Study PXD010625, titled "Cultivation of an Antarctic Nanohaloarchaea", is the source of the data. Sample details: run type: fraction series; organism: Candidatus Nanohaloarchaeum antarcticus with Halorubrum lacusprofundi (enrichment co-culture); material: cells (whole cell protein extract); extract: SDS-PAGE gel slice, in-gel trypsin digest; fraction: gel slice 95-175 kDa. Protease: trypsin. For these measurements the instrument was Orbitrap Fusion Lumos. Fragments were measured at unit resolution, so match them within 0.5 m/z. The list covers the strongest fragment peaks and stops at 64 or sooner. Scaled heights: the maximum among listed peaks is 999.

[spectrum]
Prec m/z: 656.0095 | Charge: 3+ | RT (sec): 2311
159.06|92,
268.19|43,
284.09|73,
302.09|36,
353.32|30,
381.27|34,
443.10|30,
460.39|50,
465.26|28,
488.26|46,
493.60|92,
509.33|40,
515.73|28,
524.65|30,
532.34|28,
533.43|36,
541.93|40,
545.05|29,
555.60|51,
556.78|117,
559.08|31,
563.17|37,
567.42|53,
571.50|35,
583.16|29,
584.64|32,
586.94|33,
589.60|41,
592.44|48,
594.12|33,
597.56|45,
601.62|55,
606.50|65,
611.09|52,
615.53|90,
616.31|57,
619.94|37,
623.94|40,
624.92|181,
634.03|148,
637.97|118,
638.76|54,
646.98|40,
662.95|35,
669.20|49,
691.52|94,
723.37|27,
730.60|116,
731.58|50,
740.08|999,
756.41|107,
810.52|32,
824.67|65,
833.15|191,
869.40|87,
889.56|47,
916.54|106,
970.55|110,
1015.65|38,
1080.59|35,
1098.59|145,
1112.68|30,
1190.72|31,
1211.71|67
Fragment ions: 532.34: y4; 756.41: y6; 869.40: y7; 970.55: y8; 1098.59: y9; 1211.71: y10; 662.95: y11++; 691.52: y12++; 740.08: y13++; 493.60: y13+++; 833.15: y14++; 889.56: y15++; 488.26: b4; 567.42: b5-H2O; 159.06: immonium W
Candidate: TSLWPGLLQTLSHNENR
Estimated probability: 99%
PTMs: none
Chemical formula: C86H136N26O27
Mass error: -0.1 ppm
Backbone bonds with an ion: 11 of 16
Stretches of unproven order: T1-S2, S12-H13, N14-R17